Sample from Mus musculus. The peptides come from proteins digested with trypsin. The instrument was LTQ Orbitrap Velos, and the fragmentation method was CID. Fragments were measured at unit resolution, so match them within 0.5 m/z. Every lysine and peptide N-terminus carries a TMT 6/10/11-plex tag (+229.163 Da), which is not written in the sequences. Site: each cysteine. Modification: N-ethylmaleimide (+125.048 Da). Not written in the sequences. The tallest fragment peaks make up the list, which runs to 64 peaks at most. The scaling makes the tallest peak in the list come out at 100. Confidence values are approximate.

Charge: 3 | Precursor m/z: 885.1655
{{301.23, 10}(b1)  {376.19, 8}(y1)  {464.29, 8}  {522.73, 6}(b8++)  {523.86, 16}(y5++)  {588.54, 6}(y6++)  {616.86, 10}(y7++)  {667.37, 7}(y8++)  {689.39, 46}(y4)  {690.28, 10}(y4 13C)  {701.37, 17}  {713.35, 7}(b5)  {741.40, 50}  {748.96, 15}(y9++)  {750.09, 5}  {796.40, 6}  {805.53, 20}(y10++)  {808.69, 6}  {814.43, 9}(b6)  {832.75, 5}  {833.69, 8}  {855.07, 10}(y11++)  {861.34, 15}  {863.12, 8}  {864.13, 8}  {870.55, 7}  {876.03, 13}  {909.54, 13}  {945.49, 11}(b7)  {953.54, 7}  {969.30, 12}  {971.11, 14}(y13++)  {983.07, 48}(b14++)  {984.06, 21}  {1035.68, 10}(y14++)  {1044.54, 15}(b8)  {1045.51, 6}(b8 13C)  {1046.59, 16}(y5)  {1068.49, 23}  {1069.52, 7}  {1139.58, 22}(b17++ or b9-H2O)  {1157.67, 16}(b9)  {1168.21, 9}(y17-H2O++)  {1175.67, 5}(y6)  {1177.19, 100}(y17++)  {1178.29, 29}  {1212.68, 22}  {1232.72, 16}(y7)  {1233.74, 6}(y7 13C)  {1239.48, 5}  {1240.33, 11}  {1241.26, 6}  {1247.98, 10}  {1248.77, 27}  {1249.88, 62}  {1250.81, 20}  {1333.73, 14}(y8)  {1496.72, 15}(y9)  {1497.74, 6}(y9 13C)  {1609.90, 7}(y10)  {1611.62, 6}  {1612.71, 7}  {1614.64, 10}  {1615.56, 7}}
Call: APSVETMVLYTGEKPSEK
Match probability: 99%
Chemical formula: C110[13C]12H200N23[15N]3O36S
Calculated monoisotopic mass: 2652.4653 Da
Precursor mass error: +3.5 ppm
Share of listed intensity explained: 52%
Cleavages seen: 13 of 17
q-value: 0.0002
Protein match: Large ribosomal subunit protein bL32m (Mrpl32, Q9DCI9)
Protein's organism: Mus musculus
Order taken from the database: P2-V4, P15-E17